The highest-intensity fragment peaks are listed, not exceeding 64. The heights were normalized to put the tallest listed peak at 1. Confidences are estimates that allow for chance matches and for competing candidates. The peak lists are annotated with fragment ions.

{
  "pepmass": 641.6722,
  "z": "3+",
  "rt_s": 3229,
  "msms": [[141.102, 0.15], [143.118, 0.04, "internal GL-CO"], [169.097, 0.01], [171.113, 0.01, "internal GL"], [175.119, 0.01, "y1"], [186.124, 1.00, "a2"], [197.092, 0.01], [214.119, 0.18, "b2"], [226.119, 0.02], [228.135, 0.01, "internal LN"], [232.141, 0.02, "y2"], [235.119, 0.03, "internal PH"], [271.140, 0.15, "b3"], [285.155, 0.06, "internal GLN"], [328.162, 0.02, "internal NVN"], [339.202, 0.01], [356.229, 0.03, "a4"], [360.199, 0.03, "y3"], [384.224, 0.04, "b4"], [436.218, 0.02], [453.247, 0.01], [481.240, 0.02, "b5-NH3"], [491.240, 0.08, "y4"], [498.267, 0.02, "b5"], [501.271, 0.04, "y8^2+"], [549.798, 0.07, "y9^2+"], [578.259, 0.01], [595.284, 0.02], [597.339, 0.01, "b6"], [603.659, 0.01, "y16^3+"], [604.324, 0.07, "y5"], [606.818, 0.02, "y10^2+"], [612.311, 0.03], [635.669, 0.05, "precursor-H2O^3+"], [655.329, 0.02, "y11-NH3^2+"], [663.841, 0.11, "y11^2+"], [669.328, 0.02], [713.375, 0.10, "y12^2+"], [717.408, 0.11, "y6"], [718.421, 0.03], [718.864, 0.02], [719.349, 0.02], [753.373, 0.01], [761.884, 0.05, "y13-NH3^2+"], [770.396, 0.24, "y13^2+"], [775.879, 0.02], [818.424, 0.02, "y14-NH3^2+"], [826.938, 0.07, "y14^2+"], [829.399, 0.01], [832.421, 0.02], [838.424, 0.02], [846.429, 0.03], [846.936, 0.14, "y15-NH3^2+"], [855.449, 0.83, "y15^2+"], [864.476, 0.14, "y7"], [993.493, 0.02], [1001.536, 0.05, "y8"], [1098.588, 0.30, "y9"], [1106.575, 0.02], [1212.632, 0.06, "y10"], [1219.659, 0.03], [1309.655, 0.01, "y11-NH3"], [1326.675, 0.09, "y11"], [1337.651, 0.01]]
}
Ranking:
* [+57.0215]-GVGLNVNNPHFLIMQGR - low, 60%
* anything else - low, 40%
Measured neutral mass: 1921.995 Da

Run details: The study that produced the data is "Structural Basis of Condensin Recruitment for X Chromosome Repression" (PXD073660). Sample: Caenorhabditis elegans. The study asks how the C. elegans dosage compensation condensin IDC is recruited to the X chromosomes and identifies SDC-3 as an adaptor binding the DPY-27 elbow. Purified recombinant condensin IDC subcomplexes and SDC-3 fragments were cross-linked with BS3 and analysed by cross-linking mass spectrometry to support cryo-EM structural modelling. Recorded for this sample: treatment: BS3 cross-linking; dose: 0.5 mM BS3; extract: in-gel trypsin digest of cross-linked bands. Cleavage enzyme: trypsin. The peptides were measured on Orbitrap Ascend.